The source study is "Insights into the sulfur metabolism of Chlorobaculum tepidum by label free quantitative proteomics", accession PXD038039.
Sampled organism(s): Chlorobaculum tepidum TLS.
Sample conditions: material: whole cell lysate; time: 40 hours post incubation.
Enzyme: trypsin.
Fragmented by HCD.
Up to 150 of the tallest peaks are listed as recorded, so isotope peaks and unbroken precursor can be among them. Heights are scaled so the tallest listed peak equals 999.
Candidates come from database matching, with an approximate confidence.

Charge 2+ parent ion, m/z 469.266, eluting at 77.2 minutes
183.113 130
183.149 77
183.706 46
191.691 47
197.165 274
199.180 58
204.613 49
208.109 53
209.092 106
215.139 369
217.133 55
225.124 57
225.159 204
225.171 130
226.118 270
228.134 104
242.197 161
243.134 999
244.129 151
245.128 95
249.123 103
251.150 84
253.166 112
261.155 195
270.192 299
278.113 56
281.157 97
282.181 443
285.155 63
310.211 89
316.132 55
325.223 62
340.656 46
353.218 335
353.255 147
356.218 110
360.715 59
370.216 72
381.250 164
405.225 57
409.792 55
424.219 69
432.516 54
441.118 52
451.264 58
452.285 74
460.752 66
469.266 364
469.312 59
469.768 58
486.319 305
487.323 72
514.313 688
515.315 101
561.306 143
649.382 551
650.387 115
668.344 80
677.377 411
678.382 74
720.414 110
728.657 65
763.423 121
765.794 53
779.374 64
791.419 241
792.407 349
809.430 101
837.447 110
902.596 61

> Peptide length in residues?
7 amino acid residues.

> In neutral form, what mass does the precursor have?
It is 936.517 Da, since (m/z − 1.00728) × 2 gives that value.

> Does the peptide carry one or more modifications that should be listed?
No.

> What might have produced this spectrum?
#1 RIPFYNK, high, 98%

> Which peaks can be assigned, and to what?
- 261.16: y2+
- 424.22: y3+
- 668.34: y5+
- 270.19: b2+
- 514.31: b4+
- 677.38: b5+
- 791.42: b6+
- 244.13: y2-NH3+
- 253.17: b2-NH3+
- 242.20: a2+
- 486.32: a4+
- 649.38: a5+
- 763.42: a6+
- 460.75: prec-NH3++
- 469.27: prec++
- 469.77: prec++ isotope
- 487.32: a4+ isotope
- 515.32: b4+ isotope
- 650.39: a5+ isotope
- 678.38: b5+ isotope